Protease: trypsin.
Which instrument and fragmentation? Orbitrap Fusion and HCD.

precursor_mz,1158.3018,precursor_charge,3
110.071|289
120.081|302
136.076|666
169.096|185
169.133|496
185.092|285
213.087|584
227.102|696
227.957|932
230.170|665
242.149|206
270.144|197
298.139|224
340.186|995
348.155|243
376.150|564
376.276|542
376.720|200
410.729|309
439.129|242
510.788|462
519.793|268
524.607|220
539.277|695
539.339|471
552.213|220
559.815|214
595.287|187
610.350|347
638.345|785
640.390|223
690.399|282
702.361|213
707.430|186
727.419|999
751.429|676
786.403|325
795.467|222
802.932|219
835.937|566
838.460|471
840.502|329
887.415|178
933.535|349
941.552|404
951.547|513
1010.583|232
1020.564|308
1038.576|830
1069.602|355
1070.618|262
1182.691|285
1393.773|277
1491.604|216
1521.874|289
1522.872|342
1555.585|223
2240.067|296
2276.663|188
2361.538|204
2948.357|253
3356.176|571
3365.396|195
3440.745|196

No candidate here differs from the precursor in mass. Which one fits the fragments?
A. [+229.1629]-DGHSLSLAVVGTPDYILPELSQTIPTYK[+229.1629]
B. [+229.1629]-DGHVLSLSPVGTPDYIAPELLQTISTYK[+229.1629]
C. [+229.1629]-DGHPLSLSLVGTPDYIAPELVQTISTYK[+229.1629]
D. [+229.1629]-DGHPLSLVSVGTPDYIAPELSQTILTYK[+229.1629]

Option B.

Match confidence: almost certain, 99%
Peak identities: 376.276 is y1+, 539.339 is y2+, 640.390 is y3+, 727.419 is y4+, 840.502 is y5+, 941.552 is y6+, 1069.602 is y7+, 1182.691 is y8+, 1521.874 is y11+, 539.277 is b3+, 270.144 is b3++, 638.345 is b4+, 751.429 is b5+, 838.460 is b6+, 951.547 is b7+, 1038.576 is b8+, 519.793 is b8++, 802.932 is b14++, 410.729 is b6-H2O++, 933.535 is b7-H2O+, 1020.564 is b8-H2O+, 510.788 is b8-H2O++, 610.350 is a4+, 1010.583 is a8+, 169.096 is internal-AP, 185.092 is internal-SP, 213.087 is internal-PD, 227.102 is internal-PE, 242.149 is internal-LQ, 298.139 is internal-APE, 340.186 is internal-PEL, 376.150 is internal-PDY, 110.071 is imm H, 136.076 is imm Y, 230.170 is whole tag, 1522.872 is y11+ 13C